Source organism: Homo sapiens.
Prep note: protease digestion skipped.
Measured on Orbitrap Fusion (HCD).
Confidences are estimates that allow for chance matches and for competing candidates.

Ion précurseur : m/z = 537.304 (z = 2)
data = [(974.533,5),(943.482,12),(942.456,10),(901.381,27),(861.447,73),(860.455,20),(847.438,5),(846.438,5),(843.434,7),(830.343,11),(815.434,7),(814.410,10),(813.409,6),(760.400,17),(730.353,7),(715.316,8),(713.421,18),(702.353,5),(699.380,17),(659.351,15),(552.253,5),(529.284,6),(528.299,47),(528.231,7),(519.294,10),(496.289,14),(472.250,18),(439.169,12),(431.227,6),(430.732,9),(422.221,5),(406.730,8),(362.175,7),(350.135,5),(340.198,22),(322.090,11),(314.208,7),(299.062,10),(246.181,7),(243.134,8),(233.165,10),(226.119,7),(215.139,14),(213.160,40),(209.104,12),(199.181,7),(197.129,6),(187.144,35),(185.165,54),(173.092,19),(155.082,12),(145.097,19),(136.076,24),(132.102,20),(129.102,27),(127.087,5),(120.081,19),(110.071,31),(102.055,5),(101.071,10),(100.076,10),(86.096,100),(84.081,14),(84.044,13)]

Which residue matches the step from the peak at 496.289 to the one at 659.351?
The gap amounts to 163.062; the matching residue is tyrosine (Y) at residue mass 163.063.

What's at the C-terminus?
Leucine or isoleucine, written L/I.

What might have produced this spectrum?
VLTTYGVHAI - secure

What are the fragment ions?
  86.096 immonium L/I
  110.071 immonium H
  132.102 y1
  136.076 immonium Y
  185.165 a2
  187.144 int LT-28
  197.129 int LT-18
  209.104 int HA
  213.160 b2
  215.139 int LT
  314.208 b3
  340.198 y3
  422.221 y8-18(2+)
  431.227 y8(2+)
  496.289 y5
  528.299 precursor-18(2+)
  659.351 y6
  760.400 y7
  843.434 y8-18
  861.447 y8
  974.533 y9

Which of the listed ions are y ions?
y1, y3, y5, y6, y7, y8 and y9.

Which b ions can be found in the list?
b2 and b3.

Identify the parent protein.
Cationic amino acid transporter 2 (SLC7A2, P52569), residues 510 to 519.